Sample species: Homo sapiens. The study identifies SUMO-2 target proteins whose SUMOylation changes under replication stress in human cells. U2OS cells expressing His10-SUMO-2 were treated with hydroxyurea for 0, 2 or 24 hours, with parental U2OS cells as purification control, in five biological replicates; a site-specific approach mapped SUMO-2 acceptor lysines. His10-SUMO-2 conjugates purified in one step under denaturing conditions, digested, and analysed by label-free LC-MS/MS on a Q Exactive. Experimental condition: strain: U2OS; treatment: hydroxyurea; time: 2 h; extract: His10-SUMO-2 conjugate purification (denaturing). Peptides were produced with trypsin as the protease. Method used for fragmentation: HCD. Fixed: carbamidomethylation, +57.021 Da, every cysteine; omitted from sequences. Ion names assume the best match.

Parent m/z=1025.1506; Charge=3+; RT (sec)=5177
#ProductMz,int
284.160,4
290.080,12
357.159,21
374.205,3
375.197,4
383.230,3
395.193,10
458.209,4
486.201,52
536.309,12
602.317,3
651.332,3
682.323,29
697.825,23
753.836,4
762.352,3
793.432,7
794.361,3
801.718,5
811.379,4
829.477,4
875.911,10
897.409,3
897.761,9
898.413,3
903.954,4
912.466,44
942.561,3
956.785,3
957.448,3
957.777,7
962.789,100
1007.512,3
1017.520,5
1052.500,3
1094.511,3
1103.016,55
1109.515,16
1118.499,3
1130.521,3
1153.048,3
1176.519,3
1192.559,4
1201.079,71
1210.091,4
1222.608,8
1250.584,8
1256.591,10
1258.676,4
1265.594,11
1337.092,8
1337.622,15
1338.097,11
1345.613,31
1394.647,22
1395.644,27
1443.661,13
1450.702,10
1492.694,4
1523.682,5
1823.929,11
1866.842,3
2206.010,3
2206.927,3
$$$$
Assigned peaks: 536.309 y4, 651.332 y5, 1394.647 y12, 697.825 y12 2+, 1523.682 y13, 762.352 y13 2+, 875.911 y15 2+, 1103.016 y19 2+, 1201.079 y21 2+, 1265.594 y22 2+, 1345.613 y23 2+, 1443.661 y25 2+, 962.789 y25 3+, 284.160 b3, 383.230 b4, 1094.511 b10, 1192.559 y10-H2O, 753.836 y13-NH3 2+, 1256.591 y22-H2O 2+, 1337.092 y23-NH3 2+, 357.159 internal PVC, 486.201 internal PVCE, 682.323 internal PVCEPV, 1395.644 y12 isotope
Hits:
1) SVPVCEPVPEIDNIEPSSNKDDDFLEK picked at isotope +1	90%
Modifications: only the fixed ones; Theoretical neutral mass: 3071.4281 Da; Share of listed intensity explained: 67%; Cleavages seen: 12 of 26; Protein: Activating transcription factor 7-interacting protein 1 (ATF7IP, Q6VMQ6); Position in protein: 293-319; Taxon: Homo sapiens; Measured neutral mass: 3072.430 Da (M+1 peak)